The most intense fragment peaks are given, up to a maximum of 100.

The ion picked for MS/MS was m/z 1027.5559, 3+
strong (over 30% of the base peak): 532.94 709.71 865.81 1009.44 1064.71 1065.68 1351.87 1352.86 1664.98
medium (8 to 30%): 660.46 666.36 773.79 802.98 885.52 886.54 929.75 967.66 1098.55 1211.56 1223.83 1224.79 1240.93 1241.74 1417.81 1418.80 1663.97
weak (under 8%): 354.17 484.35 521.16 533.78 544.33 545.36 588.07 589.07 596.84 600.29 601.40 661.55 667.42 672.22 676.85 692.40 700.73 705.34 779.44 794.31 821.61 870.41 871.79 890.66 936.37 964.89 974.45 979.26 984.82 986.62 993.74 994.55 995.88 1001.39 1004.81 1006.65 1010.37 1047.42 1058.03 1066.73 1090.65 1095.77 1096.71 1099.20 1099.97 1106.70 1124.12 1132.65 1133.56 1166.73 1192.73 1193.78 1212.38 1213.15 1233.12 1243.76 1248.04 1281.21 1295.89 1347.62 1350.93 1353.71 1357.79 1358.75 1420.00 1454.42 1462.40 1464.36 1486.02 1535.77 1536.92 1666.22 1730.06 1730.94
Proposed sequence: [+42.0106]-M[+15.9949]LK[+229.1629]PQPLQQPSQPQQPPPTQQAVAR, probability 99%
PTMs: acetylation on the N-terminus, oxidation on M1 and a TMT 6/10/11-plex tag on K3
Elemental formula: C132[13C]4H223N38[15N]O40S
Mass error: +0.6 ppm
Intensity explained: 69%
Cleavages seen: 11 of 24
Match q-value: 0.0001
Protein match: Ataxin-2-like protein (ATXN2L, Q8WWM7)
Location: 1-25
Species: Homo sapiens
Observed mass: 3079.646 Da
Order not shown by the fragments: M1-K3, P4-Q5, P6-L7, P10-S11, P13-Q14, P17-Q20, Q21-R25
Ion assignments: 484.35 [y9²⁺], 532.94 [y10²⁺], 544.33 [y5], 660.46 [b3], 661.55 [b3+i], 709.71 [y13²⁺], 773.79 [y14²⁺], 865.81 [y16²⁺], 885.52 [b5], 886.54 [b5+i], 929.75 [y17²⁺], 967.66 [y9], 993.74 [y18²⁺], 1009.44 [b15²⁺], 1064.71 [y10], 1065.68 [y10+i], 1095.77 [b7], 1098.55 [y20²⁺], 1192.73 [y11], 1193.78 [y11+i], 1211.56 [y22²⁺], 1223.83 [b8], 1224.79 [b8+i], 1351.87 [b9], 1352.86 [b9+i], 1417.81 [y13], 1663.97 [b12], 1664.98 [b12+i], 1730.06 [y16], 1730.94 [y16+i]

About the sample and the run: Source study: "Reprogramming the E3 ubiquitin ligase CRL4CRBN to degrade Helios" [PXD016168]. The material is from Homo sapiens. Sample details: run type: fraction series; strain: Jurkat; material: cells; health: T-cell acute lymphoblastic leukemia cell line; time: 4 hours; tmt channels: vehicle (DMSO) x3, ALV1 1 µM, ALV2 1 µM; fraction: 17. Protease: trypsin. Run on Orbitrap Fusion Lumos, fragmented with CID. Fragment masses are of low resolution, good to about 0.5 m/z.